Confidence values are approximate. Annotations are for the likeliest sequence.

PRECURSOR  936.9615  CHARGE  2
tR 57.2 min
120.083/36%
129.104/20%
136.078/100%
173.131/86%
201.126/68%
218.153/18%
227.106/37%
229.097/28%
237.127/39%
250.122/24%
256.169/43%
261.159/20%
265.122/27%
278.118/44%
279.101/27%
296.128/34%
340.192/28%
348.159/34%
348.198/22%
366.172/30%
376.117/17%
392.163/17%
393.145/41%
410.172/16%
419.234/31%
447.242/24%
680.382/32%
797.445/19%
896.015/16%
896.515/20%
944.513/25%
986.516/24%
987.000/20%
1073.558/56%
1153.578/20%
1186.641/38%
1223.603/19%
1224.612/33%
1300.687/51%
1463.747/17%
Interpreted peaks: 296.128 y2 | 410.172 y3 | 201.126 b2 | 348.198 b3 | 419.234 b4 | 797.445 b7 | 944.513 b8 | 1073.558 b9 | 1186.641 b10 | 1300.687 b11 | 1463.747 b12 | 278.118 y2-18 | 279.101 y2-17 | 392.163 y3-18 | 393.145 y3-17 | 173.131 a2 | 229.097 internal NN | 120.083 Imm-F | 136.078 Imm-Y
Proposed peptides: {"TVFAIQHFELNYNNY": "secure, 99%"}
Modified residues: none
Formula: C88H121N21O25
Precursor error: +12.9 ppm
Matched intensity: 58%
Cleavages seen: 10 of 14
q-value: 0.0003
Order not fixed by the main ion series: T1-V2, I5-H7, N14-Y15

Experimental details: Proteolysis: trypsin. How were the spectra acquired? On Q Exactive HF-X, using HCD.